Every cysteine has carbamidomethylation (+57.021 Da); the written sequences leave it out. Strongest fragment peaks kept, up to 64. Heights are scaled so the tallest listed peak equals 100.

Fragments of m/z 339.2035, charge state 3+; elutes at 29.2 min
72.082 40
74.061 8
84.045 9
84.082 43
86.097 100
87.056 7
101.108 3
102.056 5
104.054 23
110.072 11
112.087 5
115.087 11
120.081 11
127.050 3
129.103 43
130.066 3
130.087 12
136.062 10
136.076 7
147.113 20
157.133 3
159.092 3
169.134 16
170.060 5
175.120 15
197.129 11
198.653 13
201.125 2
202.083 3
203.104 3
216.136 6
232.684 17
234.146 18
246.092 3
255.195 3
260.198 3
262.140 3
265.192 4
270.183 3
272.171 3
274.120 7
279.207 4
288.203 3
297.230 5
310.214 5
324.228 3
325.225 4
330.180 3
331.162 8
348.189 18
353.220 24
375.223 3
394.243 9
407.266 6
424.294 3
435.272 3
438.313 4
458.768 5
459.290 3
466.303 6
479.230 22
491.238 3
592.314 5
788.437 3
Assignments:
* 147.113 = y1+ +K
* 74.061 = y1++
* 234.146 = y2+ +S
* 348.189 = y3+ +N
* 479.230 = y4+ +M
* 592.314 = y5+ +L
* 788.437 = y7+ +PV
* 458.768 = y8++ +K
* 325.225 = b3+ +VKP
* 424.294 = b4+ +V
* 129.103 = y1-H2O+
* 130.087 = y1-NH3+
* 216.136 = y2-H2O+
* 330.180 = y3-H2O+
* 331.162 = y3-NH3+
* 407.266 = b4-NH3+
* 297.230 = a3+
* 169.134 = int PV-CO
* 197.129 = int PV
* 202.083 = int NS
* 246.092 = int MN
* 310.214 = int PVL
* 72.082 = imm V
* 84.082 = imm K-NH3
* 86.097 = imm L/I
* 87.056 = imm N
* 101.108 = imm K
* 104.054 = imm M
Peptide call: VKPVLMNSK - 0.99
Modified residues: none
Molecular formula: C45H82N12O12S
Calculated monoisotopic mass: 1014.5896 Da
Explained intensity: 66%
Bond coverage: 8 of 8
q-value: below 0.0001
Organism: Homo sapiens
Observed mass: 1014.589 Da

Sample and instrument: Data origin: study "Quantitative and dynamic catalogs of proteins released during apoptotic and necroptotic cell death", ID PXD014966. Source organism: Homo sapiens. Sample details: time: 7 h; method: label-free. Proteolysis was carried out with trypsin. Fragmentation was carried out by HCD.